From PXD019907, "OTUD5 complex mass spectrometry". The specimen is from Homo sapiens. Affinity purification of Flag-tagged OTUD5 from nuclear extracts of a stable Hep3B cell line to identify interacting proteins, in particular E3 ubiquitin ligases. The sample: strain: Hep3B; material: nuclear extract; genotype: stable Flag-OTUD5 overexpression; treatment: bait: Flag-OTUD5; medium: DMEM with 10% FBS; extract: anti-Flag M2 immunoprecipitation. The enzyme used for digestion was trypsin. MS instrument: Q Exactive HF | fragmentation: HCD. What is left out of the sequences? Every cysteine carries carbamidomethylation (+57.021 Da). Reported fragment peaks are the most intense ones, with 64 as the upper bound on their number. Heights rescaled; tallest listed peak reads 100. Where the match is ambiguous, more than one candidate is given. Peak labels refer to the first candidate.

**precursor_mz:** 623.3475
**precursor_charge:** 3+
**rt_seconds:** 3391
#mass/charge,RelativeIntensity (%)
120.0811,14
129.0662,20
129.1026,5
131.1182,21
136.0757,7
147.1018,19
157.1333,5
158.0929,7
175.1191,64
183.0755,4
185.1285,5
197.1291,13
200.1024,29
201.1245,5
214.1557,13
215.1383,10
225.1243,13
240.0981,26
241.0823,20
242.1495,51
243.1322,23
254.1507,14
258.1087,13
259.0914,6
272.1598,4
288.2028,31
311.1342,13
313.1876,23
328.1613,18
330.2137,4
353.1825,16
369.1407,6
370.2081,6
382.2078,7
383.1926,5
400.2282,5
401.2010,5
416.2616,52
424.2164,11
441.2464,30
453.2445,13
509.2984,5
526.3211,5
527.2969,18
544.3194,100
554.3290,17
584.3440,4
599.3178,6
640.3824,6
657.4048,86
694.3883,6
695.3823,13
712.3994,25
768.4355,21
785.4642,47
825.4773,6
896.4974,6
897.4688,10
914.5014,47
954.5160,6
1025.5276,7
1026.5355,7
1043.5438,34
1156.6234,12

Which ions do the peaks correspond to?
157.1333 -> internal AL-CO, 158.0929 -> y1-NH3, 175.1191 -> y1, 185.1285 -> internal AL, 200.1024 -> internal QA, 201.1245 -> internal IS, 214.1557 -> a2, 215.1383 -> internal LE-CO, 225.1243 -> b2-NH3, 240.0981 -> internal EQ-H2O, 241.0823 -> internal EE-H2O, 242.1495 -> b2, 243.1322 -> internal LE, 254.1507 -> internal ISA-H2O, 258.1087 -> internal EQ, 259.0914 -> internal EE, 272.1598 -> internal ISA, 288.2028 -> y2, 313.1876 -> b3, 328.1613 -> internal QAQ, 370.2081 -> internal QLQ, 401.2010 -> internal SALE, 416.2616 -> y3, 424.2164 -> b4-NH3, 441.2464 -> b4, 527.2969 -> y4-NH3, 544.3194 -> y4, 554.3290 -> b5, 640.3824 -> y5-NH3, 657.4048 -> y5, 694.3883 -> b7-H2O, 695.3823 -> b7-NH3, 712.3994 -> b7, 768.4355 -> y6-NH3, 785.4642 -> y6, 825.4773 -> b8, 896.4974 -> y7-H2O, 897.4688 -> y7-NH3, 914.5014 -> y7, 954.5160 -> b9, 1025.5276 -> y8-H2O, 1026.5355 -> y8-NH3, 1043.5438 -> y8, 1156.6234 -> y9

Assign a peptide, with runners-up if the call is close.
* IQAQISALEEQLQQIR (0.99)